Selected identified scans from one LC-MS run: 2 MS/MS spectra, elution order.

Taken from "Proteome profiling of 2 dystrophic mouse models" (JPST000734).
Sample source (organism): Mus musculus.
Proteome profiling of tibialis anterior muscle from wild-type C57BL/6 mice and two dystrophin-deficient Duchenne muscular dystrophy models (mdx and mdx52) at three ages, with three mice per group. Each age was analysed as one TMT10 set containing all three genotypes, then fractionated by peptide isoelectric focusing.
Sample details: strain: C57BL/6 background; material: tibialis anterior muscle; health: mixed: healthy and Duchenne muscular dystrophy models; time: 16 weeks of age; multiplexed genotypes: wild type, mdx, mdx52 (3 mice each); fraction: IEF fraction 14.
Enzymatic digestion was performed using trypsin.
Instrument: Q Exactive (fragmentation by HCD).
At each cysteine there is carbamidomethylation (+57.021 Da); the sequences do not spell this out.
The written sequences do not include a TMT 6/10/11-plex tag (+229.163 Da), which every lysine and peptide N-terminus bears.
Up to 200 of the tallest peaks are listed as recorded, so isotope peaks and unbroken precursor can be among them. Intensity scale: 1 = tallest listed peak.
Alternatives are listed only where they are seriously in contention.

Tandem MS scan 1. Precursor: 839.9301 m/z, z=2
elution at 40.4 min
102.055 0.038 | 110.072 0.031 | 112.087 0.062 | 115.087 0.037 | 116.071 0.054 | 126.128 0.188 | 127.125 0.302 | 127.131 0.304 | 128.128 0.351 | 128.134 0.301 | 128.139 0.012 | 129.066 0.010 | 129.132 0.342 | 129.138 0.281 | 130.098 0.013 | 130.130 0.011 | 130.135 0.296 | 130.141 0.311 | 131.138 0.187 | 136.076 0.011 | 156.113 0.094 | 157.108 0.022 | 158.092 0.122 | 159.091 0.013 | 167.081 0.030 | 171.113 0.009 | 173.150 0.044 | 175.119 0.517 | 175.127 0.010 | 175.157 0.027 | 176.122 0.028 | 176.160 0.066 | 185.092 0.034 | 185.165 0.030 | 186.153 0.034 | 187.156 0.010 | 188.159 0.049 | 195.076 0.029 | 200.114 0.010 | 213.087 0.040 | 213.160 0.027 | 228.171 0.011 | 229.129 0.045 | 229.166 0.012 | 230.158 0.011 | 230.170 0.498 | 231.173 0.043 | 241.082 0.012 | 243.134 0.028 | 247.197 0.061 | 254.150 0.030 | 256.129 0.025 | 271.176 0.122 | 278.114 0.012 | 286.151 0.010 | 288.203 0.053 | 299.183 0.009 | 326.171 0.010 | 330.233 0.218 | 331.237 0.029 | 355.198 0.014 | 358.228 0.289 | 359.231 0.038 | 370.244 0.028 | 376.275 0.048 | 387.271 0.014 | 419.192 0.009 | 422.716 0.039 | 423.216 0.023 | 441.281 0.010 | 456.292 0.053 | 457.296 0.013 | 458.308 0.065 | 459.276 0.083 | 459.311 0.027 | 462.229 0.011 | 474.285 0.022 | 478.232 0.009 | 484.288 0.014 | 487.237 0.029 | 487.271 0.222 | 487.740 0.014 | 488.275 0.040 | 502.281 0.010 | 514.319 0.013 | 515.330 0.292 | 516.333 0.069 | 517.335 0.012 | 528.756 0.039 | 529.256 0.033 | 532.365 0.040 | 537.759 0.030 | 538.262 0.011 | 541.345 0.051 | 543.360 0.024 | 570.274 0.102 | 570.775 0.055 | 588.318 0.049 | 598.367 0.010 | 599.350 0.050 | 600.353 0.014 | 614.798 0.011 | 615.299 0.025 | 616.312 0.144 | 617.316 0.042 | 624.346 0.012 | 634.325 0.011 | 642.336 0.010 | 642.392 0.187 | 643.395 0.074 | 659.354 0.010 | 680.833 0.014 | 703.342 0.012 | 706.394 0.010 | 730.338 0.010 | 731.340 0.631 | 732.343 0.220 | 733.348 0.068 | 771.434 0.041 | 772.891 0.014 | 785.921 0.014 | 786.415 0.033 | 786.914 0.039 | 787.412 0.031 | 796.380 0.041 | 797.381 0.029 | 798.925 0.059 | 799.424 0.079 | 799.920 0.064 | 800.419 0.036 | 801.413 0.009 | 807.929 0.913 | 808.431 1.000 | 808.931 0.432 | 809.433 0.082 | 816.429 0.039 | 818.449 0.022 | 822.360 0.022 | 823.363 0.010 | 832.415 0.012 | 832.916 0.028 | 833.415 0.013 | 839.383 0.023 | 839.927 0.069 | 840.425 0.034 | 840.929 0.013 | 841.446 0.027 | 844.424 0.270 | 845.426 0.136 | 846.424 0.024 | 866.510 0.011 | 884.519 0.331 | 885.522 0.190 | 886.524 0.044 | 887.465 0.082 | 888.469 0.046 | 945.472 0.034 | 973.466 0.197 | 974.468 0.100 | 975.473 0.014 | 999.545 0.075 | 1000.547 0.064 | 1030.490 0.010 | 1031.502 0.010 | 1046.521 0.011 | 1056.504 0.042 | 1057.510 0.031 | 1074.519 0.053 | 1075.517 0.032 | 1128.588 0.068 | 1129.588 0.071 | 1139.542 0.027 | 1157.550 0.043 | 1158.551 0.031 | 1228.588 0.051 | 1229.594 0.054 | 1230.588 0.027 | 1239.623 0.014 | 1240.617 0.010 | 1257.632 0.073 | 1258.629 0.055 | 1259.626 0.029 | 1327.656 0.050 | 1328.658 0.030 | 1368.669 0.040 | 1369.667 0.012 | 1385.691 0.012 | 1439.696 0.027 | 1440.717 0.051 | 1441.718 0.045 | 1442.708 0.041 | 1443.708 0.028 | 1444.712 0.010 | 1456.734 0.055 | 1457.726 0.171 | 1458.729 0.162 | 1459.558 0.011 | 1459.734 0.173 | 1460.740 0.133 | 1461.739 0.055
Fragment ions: 175.119 (y_1), 288.203 (y_2), 387.271 (y_3), 458.308 (y_4), 706.394 (y_6), 358.228 (b_1), 487.271 (b_2), 616.312 (b_3), 731.340 (b_4), 844.424 (b_5), 973.466 (b_6), 1074.519 (b_7), 157.108 (y_1-H2O), 158.092 (y_1-NH3), 271.176 (y_2-NH3), 370.244 (y_3-NH3), 441.281 (y_4-NH3), 541.345 (y_5-CH4SO), 642.392 (y_6-CH4SO), 771.434 (y_7-CH4SO), 884.519 (y_8-CH4SO), 999.545 (y_9-CH4SO), 1046.521 (y_9-NH3), 1128.588 (y_10-CH4SO), 1257.632 (y_11-CH4SO), 1056.504 (b_7-H2O), 1157.550 (b_8-CH4SO), 1228.588 (b_9-CH4SO), 1327.656 (b_10-CH4SO), 330.233 (a_1), 459.276 (a_2), 588.318 (a_3), 703.342 (a_4), 816.429 (a_5), 945.472 (a_6), 807.929 (precursor-CH4SO++), 839.927 (precursor++), 419.192 (int. TM[+15.9949]AV), 102.055 (immonium E), 112.087 (immonium R-NH3), 230.170 (cleaved tag), 126.128 (tag reporter), 127.125 (tag reporter), 127.131 (tag reporter), 128.128 (tag reporter), 128.134 (tag reporter), 128.139 (tag reporter), 129.132 (tag reporter), 129.138 (tag reporter), 130.130 (tag reporter), 130.135 (tag reporter), 130.141 (tag reporter), 131.138 (tag reporter), 176.122 (y_1 isotope), 231.173 (cleaved tag isotope), 331.237 (a_1 isotope), 359.231 (b_1 isotope), 459.311 (y_4 isotope), 488.275 (b_2 isotope), 617.316 (b_3 isotope), 643.395 (y_6-CH4SO isotope), 732.343 (b_4 isotope), 733.348 (b_4 2nd isotope), 808.431 (precursor-CH4SO++ isotope), 808.931 (precursor-CH4SO++ 2nd isotope), 809.433 (precursor-CH4SO++ 3rd isotope), 840.425 (precursor++ isotope), 840.929 (precursor++ 2nd isotope), 845.426 (b_5 isotope), 846.424 (b_5 2nd isotope), 885.522 (y_8-CH4SO isotope), 886.524 (y_8-CH4SO 2nd isotope), 974.468 (b_6 isotope), 975.473 (b_6 2nd isotope), 1000.547 (y_9-CH4SO isotope), 1057.510 (b_7-H2O isotope), 1075.517 (b_7 isotope), 1129.588 (y_10-CH4SO isotope), 1158.551 (b_8-CH4SO isotope), 1229.594 (b_9-CH4SO isotope), 1230.588 (b_9-CH4SO 2nd isotope), 1258.629 (y_11-CH4SO isotope), 1259.626 (y_11-CH4SO 2nd isotope), 1328.658 (b_10-CH4SO isotope)
Match: QEEDLETM[+15.9949]AVLR
Conf.: near certain, 99%
Chemical formula: C67[13C]4H120N17[15N]O26S; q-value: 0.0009; Source protein: Optineurin (Optn, Q8K3K8); Measured neutral mass: 1677.846 Da

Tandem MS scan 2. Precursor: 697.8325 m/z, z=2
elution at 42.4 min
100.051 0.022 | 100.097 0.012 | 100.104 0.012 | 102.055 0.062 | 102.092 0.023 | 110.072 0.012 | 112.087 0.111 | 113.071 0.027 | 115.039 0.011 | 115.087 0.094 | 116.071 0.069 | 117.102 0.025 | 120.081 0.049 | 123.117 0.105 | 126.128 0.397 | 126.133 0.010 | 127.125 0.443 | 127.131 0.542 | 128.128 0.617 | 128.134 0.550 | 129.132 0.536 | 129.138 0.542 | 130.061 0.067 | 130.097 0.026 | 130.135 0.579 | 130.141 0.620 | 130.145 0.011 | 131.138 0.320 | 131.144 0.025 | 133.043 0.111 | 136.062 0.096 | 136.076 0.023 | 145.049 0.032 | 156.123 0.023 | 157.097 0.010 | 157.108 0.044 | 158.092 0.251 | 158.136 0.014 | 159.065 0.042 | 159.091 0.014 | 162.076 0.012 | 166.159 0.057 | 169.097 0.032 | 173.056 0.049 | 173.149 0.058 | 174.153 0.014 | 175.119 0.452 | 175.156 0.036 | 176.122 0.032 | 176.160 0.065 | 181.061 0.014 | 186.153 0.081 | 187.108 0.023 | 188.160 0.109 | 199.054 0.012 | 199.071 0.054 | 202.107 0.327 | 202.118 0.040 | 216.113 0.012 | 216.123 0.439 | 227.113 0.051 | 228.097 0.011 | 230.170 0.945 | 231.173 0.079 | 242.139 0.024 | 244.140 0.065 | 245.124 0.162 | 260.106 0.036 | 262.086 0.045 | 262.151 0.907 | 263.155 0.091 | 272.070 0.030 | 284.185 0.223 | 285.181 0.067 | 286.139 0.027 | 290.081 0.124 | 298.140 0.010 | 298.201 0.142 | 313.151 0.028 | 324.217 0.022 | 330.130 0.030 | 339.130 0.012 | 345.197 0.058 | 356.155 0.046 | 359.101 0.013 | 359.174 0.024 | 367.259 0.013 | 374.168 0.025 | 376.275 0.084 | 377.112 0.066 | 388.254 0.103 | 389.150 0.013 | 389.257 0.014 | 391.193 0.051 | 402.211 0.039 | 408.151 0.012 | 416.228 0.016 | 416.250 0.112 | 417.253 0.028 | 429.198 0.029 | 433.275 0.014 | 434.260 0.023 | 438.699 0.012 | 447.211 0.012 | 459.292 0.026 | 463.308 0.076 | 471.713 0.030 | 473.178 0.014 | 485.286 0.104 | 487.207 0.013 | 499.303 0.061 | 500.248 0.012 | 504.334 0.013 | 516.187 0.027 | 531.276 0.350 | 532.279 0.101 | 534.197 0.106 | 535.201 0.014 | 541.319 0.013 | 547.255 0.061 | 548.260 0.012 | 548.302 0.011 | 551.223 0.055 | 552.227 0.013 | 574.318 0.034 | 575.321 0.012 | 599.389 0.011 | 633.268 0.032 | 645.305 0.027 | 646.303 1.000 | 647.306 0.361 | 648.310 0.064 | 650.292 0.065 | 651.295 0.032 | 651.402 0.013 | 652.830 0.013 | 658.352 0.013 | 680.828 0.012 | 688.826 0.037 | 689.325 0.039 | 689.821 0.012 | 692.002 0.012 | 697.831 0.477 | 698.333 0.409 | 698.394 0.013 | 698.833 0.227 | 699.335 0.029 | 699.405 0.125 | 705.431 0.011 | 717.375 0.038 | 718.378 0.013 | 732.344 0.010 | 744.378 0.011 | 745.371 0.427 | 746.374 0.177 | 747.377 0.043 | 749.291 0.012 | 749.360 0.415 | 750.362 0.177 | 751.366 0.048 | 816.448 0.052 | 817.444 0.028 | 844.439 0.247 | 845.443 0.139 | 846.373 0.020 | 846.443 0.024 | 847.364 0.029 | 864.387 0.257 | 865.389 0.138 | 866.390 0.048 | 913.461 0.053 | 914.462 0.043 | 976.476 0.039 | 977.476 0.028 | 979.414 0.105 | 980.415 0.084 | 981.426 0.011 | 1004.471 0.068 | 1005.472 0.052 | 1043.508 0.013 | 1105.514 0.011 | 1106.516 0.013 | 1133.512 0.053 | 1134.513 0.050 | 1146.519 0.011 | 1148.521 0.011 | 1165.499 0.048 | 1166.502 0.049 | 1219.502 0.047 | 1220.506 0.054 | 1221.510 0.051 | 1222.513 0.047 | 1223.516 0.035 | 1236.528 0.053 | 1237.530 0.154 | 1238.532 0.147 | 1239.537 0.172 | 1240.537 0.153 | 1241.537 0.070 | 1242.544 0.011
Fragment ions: 175.119 (y_1), 262.151 (y_2), 391.193 (y_3), 551.223 (y_4), 650.292 (y_5), 749.360 (y_6), 864.387 (y_7), 979.414 (y_8), 416.250 (b_1), 531.276 (b_2), 646.303 (b_3), 745.371 (b_4), 844.439 (b_5), 1004.471 (b_6), 1133.512 (b_7), 157.108 (y_1-H2O), 158.092 (y_1-NH3), 244.140 (y_2-H2O), 245.124 (y_2-NH3), 374.168 (y_3-NH3), 534.197 (y_4-NH3), 633.268 (y_5-NH3), 846.373 (y_7-H2O), 847.364 (y_7-NH3), 388.254 (a_1), 717.375 (a_4), 816.448 (a_5), 976.476 (a_6), 1105.514 (a_7), 688.826 (precursor-H2O++), 689.325 (precursor-NH3++), 697.831 (precursor++), 260.106 (int. VC), 262.086 (int. CE-CO), 272.070 (int. CE-H2O), 290.081 (int. CE), 330.130 (int. DDV), 359.101 (int. CES-H2O), 359.174 (int. VVC), 377.112 (int. CES), 389.150 (int. VCE), 429.198 (int. DDVV), 102.055 (immonium E), 112.087 (immonium R-NH3), 133.043 (immonium C(cam)), 159.091 (immonium W), 230.170 (cleaved tag), 126.128 (tag reporter), 126.133 (tag reporter), 127.125 (tag reporter), 127.131 (tag reporter), 128.128 (tag reporter), 128.134 (tag reporter), 129.132 (tag reporter), 129.138 (tag reporter), 130.135 (tag reporter), 130.141 (tag reporter), 130.145 (tag reporter), 131.138 (tag reporter), 131.144 (tag reporter), 176.122 (y_1 isotope), 231.173 (cleaved tag isotope), 263.155 (y_2 isotope), 389.257 (a_1 isotope), 417.253 (b_1 isotope), 532.279 (b_2 isotope), 535.201 (y_4-NH3 isotope), 552.227 (y_4 isotope), 647.306 (b_3 isotope), 648.310 (b_3 2nd isotope), 651.295 (y_5 isotope), 689.821 (precursor-NH3++ isotope), 698.333 (precursor++ isotope), 698.833 (precursor++ 2nd isotope), 699.335 (precursor++ 3rd isotope), 718.378 (a_4 isotope), 746.374 (b_4 isotope), 747.377 (b_4 2nd isotope), 750.362 (y_6 isotope), 751.366 (y_6 2nd isotope), 817.444 (a_5 isotope), 845.443 (b_5 isotope), 846.443 (b_5 2nd isotope), 865.389 (y_7 isotope), 866.390 (y_7 2nd isotope), 977.476 (a_6 isotope), 980.415 (y_8 isotope), 981.426 (y_8 2nd isotope), 1005.472 (b_6 isotope), 1106.516 (a_7 isotope), 1134.513 (b_7 isotope)
Match: WDDVVCESR
Conf.: near certain, 99%
Chemical formula: C56[13C]4H92N15[15N]O20S; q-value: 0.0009; Source protein: Laminin subunit beta-2 (Lamb2, Q61292); Measured neutral mass: 1393.650 Da